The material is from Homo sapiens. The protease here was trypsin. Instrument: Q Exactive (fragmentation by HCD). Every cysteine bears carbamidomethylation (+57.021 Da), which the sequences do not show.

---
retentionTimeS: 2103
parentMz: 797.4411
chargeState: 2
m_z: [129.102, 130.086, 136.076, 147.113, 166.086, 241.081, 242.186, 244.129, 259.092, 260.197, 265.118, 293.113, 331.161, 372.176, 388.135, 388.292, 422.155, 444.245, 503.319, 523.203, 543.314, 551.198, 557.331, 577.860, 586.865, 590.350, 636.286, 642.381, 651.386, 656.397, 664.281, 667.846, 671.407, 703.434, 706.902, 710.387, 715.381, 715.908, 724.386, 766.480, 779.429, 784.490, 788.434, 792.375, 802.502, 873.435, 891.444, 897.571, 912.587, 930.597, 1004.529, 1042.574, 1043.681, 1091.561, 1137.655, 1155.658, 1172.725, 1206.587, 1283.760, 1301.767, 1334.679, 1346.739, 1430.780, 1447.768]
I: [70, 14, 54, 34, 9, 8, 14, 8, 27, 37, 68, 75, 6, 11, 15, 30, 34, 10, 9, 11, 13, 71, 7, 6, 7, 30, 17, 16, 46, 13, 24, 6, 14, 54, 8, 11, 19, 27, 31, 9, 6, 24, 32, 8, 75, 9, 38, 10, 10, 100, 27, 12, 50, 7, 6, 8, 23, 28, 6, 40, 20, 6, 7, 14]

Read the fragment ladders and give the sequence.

Given a precursor m/z of 797.4411 and a charge of 2+, the neutral mass equals 1592.868 Da.

Reading the y ions from the C-terminus, with water plus a proton (19.018) as the start:
y1 147.113: +128.095 = K
y2 260.197: +113.084 = L/I
y3 388.292: +128.095 = K
y4 503.319: +115.027 = D
y5 590.350: +87.031 = S
y6 703.434: +113.084 = L/I
y7 802.502: +99.068 = V
y8 930.597: +128.095 = K
y9 1043.681: +113.084 = L/I
y10 1172.725: +129.044 = E
y11 1301.767: +129.042 = E
Subtract the last y ion from the whole peptide (MH+): 292.11 = a gap that could be E + Y

The b ions, taken from the N-terminus, build up from a proton (1.007):
b2 293.113: +292.106 = a gap that could be E + Y
b3 422.155: +129.042 = E
b4 551.198: +129.043 = E
b5 664.281: +113.083 = L/I
b6 792.375: +128.094 = K
b7 891.444: +99.069 = V
b8 1004.529: +113.085 = L/I
b9 1091.561: +87.032 = S
b10 1206.587: +115.026 = D
b11 1334.679: +128.092 = K
b12 1447.768: +113.089 = L/I
From the last b ion to the whole peptide (MH+ - H2O): 128.10 = K

That gives [292.106]EELKVLSDKLK; these steps do not settle the rest. Mass does not tell L from I, so L stands for either.

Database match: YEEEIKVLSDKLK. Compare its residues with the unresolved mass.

The gap of 292.106 is YE, calculated 292.106.
The peptide's calculated mass is 1592.866 Da.

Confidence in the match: 0.99
Fragment annotation:
- y1-H2O, 129.10
- y1-NH3, 130.09
- Imm-Y, 136.08
- y1, 147.11
- int(EE-H2O), 241.08
- y2-H2O, 242.19
- int(DK), 244.13
- int(EE), 259.09
- y2, 260.20
- a2, 265.12
- b2, 293.11
- int(SDK), 331.16
- int(EEI), 372.18
- int(EEE), 388.14
- y3, 388.29
- b3, 422.16
- int(LSDK), 444.25
- y4, 503.32
- a4, 523.20
- b4, 551.20
- y10-H2O²⁺, 577.86
- y10²⁺, 586.87
- y5, 590.35
- a5, 636.29
- y11-H2O²⁺, 642.38
- y11²⁺, 651.39
- b5, 664.28
- b11²⁺, 667.85
- y6, 703.43
- y12-H2O²⁺, 706.90
- b12-H2O²⁺, 715.38
- y12²⁺, 715.91
- b12²⁺, 724.39
- y7-H2O, 784.49
- precursor-H2O²⁺, 788.43
- b6, 792.38
- y7, 802.50
- b7-H2O, 873.44
- b7, 891.44
- y8-H2O, 912.59
- y8, 930.60
- b8, 1004.53
- y9, 1043.68
- b9, 1091.56
- y10, 1172.73
- b10, 1206.59
- y11-H2O, 1283.76
- y11, 1301.77
- b11, 1334.68
- b12, 1447.77